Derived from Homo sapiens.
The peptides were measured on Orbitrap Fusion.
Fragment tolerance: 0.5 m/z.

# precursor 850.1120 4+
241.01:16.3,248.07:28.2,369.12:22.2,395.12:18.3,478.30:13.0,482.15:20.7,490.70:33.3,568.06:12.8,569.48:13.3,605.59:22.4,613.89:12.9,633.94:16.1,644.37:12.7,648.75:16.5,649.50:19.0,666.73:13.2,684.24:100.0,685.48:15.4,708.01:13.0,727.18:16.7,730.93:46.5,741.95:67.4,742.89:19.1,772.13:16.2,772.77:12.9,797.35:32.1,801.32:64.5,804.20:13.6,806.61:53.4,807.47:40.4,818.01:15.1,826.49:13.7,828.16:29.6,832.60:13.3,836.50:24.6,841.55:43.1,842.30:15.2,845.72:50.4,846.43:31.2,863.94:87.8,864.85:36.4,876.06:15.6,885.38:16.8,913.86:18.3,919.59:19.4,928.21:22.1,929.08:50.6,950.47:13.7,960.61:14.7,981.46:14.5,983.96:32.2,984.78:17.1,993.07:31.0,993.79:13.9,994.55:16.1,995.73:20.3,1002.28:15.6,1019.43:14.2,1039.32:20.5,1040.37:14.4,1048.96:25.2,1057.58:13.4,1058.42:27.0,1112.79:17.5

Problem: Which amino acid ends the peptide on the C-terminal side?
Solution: Arginine, R.

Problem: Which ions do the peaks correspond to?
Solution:
490.70 y7^2+
648.75 y11^2+
684.24 y12^2+ +A
741.95 y13^2+ +D
806.61 y14^2+ +E
863.94 y15^2+ +D
993.07 y17^2+ +EE
1057.58 y18^2+ +E
395.12 b3 +EK[Label:13C(6)15N(2)]E
772.13 b12^2+
836.50 b13^2+ +E
248.07 b2-18
845.72 precursor-18^4+

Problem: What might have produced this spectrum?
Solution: EK[Label:13C(6)15N(2)]EK[Label:13C(6)15N(2)]EK[Label:13C(6)15N(2)]EDDEEEEDEDASGGDQDQEER[Label:13C(6)15N(4)]R[Label:13C(6)15N(4)]
ID confidence: 0.99

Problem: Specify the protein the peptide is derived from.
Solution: Double-strand-break repair protein rad21 homolog (RAD21, O60216), residues 528 to 555.

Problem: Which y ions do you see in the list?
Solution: y7, y11, y12, y13, y14, y15, y17 and y18.